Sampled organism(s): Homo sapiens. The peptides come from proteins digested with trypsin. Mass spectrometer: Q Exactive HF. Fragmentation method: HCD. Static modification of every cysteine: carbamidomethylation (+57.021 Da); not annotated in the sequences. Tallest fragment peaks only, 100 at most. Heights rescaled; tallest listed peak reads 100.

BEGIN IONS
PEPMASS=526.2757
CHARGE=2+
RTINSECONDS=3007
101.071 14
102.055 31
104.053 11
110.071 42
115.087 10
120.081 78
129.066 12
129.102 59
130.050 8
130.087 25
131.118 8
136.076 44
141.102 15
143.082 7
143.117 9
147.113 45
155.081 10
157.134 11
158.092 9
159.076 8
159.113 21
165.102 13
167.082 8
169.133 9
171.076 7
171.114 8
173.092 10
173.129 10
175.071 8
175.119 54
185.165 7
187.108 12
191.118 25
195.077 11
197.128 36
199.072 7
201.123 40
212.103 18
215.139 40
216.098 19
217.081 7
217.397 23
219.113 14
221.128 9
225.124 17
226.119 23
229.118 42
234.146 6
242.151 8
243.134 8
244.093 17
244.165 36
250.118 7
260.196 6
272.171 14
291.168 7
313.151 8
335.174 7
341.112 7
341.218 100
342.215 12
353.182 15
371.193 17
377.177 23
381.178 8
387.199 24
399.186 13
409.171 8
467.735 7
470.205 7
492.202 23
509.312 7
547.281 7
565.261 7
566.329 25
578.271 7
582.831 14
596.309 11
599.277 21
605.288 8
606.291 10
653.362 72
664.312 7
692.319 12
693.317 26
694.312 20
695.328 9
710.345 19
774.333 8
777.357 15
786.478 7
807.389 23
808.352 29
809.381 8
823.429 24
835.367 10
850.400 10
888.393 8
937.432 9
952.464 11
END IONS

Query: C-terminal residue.
Lysine, written K.

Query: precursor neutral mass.
Using (m/z − 1.00728) × 2, the mass is 1050.537 Da.

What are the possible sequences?
#1 (-17.03)-QTSVSGPAPPK (confident, 99%)

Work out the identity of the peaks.
101.071 [imm(Q)] | 129.102 [y1-18] | 130.087 [y1-17] | 147.113 [y1] | 195.077 [b2-18] | 226.119 [int(GPA)] | 244.165 [y2] | 313.151 [int(SGPA)] | 341.218 [y3] | 371.193 [a4] | 381.178 [b4-18] | 399.186 [b4] | 509.312 [y5] | 566.329 [y6] | 653.362 [y7] | 693.317 [b8-18]

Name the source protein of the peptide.
Synapsin-1 (SYN1, P17600), residues 566 to 576.

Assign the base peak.
m/z 341.218 = y3; the last 3 residues (PPK), charge 1+.